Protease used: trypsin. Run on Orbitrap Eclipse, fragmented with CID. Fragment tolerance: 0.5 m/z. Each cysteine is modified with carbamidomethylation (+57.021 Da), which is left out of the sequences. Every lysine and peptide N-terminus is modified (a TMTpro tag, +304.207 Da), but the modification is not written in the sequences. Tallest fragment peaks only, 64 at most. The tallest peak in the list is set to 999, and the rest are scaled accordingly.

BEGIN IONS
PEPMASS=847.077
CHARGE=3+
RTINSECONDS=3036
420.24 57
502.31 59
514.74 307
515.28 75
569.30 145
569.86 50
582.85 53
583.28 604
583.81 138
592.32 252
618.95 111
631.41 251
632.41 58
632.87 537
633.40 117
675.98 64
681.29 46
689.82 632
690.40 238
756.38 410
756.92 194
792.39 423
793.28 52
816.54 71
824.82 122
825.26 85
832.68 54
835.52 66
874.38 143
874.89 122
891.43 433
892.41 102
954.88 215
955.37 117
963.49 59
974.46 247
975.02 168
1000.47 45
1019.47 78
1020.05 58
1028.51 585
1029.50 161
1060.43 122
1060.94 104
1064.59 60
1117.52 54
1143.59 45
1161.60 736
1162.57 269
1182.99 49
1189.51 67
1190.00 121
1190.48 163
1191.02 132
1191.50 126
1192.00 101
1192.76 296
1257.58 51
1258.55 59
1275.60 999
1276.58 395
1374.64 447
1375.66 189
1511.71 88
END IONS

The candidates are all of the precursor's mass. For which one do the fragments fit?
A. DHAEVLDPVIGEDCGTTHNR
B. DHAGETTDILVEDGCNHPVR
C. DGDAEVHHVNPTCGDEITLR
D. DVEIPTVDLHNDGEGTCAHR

Best fit: C

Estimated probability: 99%
Annotation:
  1275.60 y11
  1161.60 y10
  689.82 b10²⁺
  583.28 b8²⁺ or y15³⁺
  1028.51 b7
  632.87 b9²⁺
  1374.64 y12
  891.43 b6
  792.39 b5
  756.38 y13²⁺
  1276.58 y11 M+1
  514.74 b7²⁺
  1162.57 y10 M+1
  592.32 b3
  631.41 y5
  974.46 y17²⁺
  954.88 b15²⁺
  1375.66 y12 M+1
  1029.50 b7 M+1
  874.38 y15²⁺
  824.82 y14²⁺
  1060.43 y19²⁺
  892.41 b6 M+1
  1511.71 y13
  1019.47 b16²⁺
  1064.59 y9
  502.31 y4
  1258.55 y11-NH3
  963.49 y8
  632.41 y5 M+1
  420.24 b1
  1117.52 b18-H2O²⁺
  793.28 b5 M+1
  1257.58 y11-H2O
  1182.99 b19²⁺
  1143.59 y10-H2O
  1000.47 a7